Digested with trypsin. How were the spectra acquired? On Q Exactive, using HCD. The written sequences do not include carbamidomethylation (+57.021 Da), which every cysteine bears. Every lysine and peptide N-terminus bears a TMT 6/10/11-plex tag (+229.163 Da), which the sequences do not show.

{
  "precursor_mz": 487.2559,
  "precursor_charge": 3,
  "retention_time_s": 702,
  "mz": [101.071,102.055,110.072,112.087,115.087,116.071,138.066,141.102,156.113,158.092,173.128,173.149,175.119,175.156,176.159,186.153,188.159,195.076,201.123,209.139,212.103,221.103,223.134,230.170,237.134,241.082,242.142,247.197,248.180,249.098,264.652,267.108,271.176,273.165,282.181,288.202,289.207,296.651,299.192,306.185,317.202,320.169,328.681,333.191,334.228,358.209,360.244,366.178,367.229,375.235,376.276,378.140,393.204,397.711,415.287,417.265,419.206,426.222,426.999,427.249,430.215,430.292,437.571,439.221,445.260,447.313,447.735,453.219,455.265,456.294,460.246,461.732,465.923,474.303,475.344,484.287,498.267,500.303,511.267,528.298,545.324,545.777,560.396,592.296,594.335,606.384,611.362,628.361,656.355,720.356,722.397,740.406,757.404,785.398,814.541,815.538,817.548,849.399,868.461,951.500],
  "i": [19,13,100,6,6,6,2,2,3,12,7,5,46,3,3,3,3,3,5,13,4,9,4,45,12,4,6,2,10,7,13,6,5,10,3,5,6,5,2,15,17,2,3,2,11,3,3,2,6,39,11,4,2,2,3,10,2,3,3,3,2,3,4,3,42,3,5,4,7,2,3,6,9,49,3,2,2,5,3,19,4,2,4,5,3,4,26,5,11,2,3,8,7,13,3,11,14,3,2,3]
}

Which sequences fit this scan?
1. SQM[+15.9949]QEHVSLR - 0.99

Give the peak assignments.
- 175.119: y1
- 288.202: y2
- 375.235: y3
- 474.303: y4
- 611.362: y5
- 306.185: y5²⁺
- 740.406: y6
- 868.461: y7
- 317.202: b1
- 445.260: b2
- 592.296: b3
- 720.356: b4
- 849.399: b5
- 158.092: y1-NH3
- 271.176: y2-NH3
- 358.209: y3-NH3
- 456.294: y4-H2O
- 594.335: y5-NH3
- 722.397: y6-H2O
- 426.222: y7-NH3²⁺
- 951.500: y8-CH4SO
- 427.249: b2-H2O
- 528.298: b3-CH4SO
- 656.355: b4-CH4SO
- 785.398: b5-CH4SO
- 289.207: a1
- 417.265: a2
- 465.923: precursor-CH4SO³⁺
- 173.128: int(SL-CO)
- 201.123: int(SL)
- 209.139: int(HV-CO)
- 237.134: int(HV)
- 249.098: int(EH-H2O)
- 267.108: int(EH)
- 366.178: int(EHV)
- 101.071: imm. Q
- 102.055: imm. E
- 110.072: imm. H
- 112.087: imm. R-NH3
- 230.170: intact tag